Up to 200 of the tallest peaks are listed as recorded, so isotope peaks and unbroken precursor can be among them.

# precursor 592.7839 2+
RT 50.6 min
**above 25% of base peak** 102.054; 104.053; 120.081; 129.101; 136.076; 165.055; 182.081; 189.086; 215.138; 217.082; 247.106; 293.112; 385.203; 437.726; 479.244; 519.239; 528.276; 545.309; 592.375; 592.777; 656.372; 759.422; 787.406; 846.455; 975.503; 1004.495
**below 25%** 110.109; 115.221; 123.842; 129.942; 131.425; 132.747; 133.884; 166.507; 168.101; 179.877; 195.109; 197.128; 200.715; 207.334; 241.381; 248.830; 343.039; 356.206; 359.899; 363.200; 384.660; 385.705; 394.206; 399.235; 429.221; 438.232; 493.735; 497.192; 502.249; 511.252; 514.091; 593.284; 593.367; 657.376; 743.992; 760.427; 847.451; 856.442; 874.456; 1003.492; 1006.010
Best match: ELREKMSEY
Conf.: near certain
Modified residues: none
Intensity explained: 58%
Cleavages seen: 6 of 8
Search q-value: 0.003
Protein's organism: Homo sapiens
Residues whose order the peaks leave open: E1-R3
Marked peaks: 102.054 -> a1 | 104.053 -> immonium M | 136.076 -> immonium Y | 182.081 -> y1 | 189.086 -> SE-CO internal | 215.138 -> a2 | 217.082 -> SE internal | 293.112 -> y2-H2O | 384.660 -> y6-H2O²⁺ | 385.203 -> b6-H2O²⁺ | 385.705 -> b6-H2O²⁺ isotope | 394.206 -> b6²⁺ | 399.235 -> b3 | 429.221 -> b7-NH3²⁺ | 437.726 -> b7²⁺ | 438.232 -> b7²⁺ isotope | 493.735 -> b8-NH3²⁺ | 502.249 -> b8²⁺ | 511.252 -> b4-NH3 | 528.276 -> b4 | 656.372 -> b5 | 657.376 -> b5 isotope | 759.422 -> a6 | 760.427 -> a6 isotope | 787.406 -> b6 | 846.455 -> a7 | 847.451 -> a7 isotope | 856.442 -> b7-H2O | 874.456 -> b7 | 1003.492 -> b8

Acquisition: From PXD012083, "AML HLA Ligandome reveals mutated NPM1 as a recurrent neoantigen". The sample material stems from Homo sapiens. The sample: material: peripheral blood mononuclear cells; clinical group: acute myeloid leukemia; extract: HLA-bound peptides (immunoprecipitation). The peptides under study were measured in the absence of a protease digestion step. Fragmentation used: HCD.